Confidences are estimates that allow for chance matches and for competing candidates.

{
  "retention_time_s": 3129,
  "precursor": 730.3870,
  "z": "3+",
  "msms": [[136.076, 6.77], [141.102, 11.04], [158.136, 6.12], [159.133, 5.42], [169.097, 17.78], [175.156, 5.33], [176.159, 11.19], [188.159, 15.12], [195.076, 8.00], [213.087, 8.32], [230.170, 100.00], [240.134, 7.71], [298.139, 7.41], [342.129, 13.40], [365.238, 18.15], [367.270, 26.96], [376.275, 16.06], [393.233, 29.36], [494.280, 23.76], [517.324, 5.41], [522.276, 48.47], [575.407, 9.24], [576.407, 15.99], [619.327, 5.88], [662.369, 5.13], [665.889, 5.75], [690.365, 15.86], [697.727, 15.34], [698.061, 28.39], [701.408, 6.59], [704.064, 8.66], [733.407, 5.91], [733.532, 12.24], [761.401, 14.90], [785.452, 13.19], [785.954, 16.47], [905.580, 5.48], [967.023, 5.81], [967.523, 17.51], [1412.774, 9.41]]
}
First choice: (tmt)-YEPAAVS(ph)EQGDK(tmt)K(tmt) - high, 99%
Modifications: a TMT 6/10/11-plex tag on the N-terminus, phosphorylation on S7, a TMT 6/10/11-plex tag on K12 and a TMT 6/10/11-plex tag on K13 | Precursor mass error: +0.3 ppm | Share of listed intensity explained: 77% | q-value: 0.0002 | From protein: Sodium/potassium-transporting ATPase subunit alpha-1 (ATP1A1, P05023) | Location: 10-22 | Protein's organism: Homo sapiens
Peak labels:
  230.170 whole tag
  522.276 b2
  393.233 b1
  698.061 prec-H3PO4^3 iso1
  367.270 y2^2
  494.280 a2
  365.238 a1
  169.097 int. PA
  785.954 y11-H3PO4^2 iso1
  376.275 y1
  690.365 b4
  697.727 prec-H3PO4^3
  761.401 b5
  785.452 y11-H3PO4^2
  733.532 y2
  141.102 int. PA-CO
  240.134 int. PAA
  298.139 int. EPA
  136.076 imm. Y
  701.408 y9-H3PO4^2
  733.407 a5
  619.327 b3
  665.889 y8-H3PO4^2
  905.580 y4
  517.324 y5^2
  662.369 a4

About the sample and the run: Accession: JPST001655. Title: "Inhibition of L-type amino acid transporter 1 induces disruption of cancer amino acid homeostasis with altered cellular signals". The sample originates from Homo sapiens. Experimental condition: material: biliary tract cancer cells; strain: KKU-213; time: 30 min; extract: Fe(III)-IMAC phosphopeptide enrichment. Enzyme used for proteolysis: trypsin. Run on Q Exactive.